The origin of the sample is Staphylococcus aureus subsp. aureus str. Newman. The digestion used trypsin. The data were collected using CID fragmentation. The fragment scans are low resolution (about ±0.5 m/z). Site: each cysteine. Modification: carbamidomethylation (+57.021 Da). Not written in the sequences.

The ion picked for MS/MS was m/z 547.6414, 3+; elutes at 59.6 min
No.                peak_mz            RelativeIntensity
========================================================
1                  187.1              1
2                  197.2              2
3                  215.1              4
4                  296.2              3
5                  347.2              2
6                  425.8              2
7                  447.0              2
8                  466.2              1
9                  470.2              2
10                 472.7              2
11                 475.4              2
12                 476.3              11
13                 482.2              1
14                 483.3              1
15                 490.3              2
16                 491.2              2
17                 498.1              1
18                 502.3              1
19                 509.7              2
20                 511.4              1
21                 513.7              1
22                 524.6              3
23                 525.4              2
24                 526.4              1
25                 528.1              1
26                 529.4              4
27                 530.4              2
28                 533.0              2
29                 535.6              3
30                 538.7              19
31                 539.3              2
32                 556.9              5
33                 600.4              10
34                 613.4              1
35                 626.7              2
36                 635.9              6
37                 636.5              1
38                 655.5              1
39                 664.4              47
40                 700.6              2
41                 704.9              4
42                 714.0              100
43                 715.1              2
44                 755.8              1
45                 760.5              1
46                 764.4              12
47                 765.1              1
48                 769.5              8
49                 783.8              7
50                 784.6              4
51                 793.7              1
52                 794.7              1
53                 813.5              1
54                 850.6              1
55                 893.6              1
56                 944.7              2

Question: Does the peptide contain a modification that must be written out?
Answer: Yes. The peptide carries the following: a heavy SILAC label on K16.

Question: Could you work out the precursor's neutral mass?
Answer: From (m/z − 1.00728) × 3 we get 1639.902 Da.

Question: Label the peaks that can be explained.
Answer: b2 at 215.1; b3-H2O at 296.2; y8 2+ at 472.7; y14 3+ at 476.3; b6 at 529.4; b6 M+1 at 530.4; y10 2+ at 556.9; y11 2+ at 600.4; y12 2+ at 635.9; y13 2+ at 664.4; y14-H2O 2+ at 704.9; y14 2+ at 714.0; y15 2+ at 764.4

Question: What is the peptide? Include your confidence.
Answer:
- ITVGASPAPHAEILEK(+8.01) (confident)